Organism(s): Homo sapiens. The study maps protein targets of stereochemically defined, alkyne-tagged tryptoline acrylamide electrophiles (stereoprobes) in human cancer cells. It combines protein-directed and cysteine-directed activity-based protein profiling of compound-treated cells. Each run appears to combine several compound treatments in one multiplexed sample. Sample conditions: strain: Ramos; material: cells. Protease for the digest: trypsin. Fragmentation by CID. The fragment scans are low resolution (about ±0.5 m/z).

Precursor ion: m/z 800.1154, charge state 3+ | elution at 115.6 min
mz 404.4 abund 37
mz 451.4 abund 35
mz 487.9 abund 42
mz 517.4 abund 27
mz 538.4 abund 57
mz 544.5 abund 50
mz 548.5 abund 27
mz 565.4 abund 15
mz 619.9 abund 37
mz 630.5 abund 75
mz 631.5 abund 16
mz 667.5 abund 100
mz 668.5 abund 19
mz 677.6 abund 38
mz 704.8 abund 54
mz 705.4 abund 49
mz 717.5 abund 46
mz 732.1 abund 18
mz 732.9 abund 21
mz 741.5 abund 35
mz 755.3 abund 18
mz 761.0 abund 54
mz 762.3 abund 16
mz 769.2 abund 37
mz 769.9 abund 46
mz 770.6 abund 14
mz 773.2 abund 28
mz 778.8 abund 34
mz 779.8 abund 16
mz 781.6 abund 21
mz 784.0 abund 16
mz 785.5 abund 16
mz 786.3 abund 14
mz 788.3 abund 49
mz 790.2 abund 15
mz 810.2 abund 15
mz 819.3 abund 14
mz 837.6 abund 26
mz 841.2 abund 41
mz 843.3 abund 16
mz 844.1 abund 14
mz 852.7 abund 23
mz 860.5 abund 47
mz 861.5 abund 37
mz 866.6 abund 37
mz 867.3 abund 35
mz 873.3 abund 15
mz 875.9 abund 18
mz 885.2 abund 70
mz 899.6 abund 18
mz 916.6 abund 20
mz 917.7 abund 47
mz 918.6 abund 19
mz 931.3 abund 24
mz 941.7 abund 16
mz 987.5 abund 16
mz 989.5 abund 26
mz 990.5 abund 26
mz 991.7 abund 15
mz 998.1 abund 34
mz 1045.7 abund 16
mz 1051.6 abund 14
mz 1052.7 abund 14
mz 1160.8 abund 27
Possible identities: {"[+304.2071]-VLISSLQDC[+47.9847]LHGIESK[+304.2071]": "probable, 90%"}
Mods: a TMTpro tag on the N-terminus, trioxidation on C9 and a TMTpro tag on K16
Elemental formula: C91[13C]14H178N22[15N]4O34S
Calculated mass: 2397.3071 Da
Explained intensity: 51%
Species: Homo sapiens
Ions assigned: {"404.4": "b_1", "451.4": "y_1", "487.9": "y_6++", "517.4": "b_2", "538.4": "y_2", "544.5": "y_7++", "619.9": "y_8++", "630.5": "b_3", "631.5": "b_3 iso1", "667.5": "y_3", "668.5": "y_3 iso1", "677.6": "y_9++", "717.5": "b_4", "741.5": "y_10++", "781.6": "b_11++", "810.2": "b_12++", "837.6": "y_5", "866.6": "b_13++", "885.2": "y_13++", "899.6": "b_6-H2O", "917.7": "b_6", "918.6": "b_6 iso1", "931.3": "b_14++", "941.7": "y_14++", "998.1": "y_15++", "1045.7": "b_7", "1160.8": "b_8"}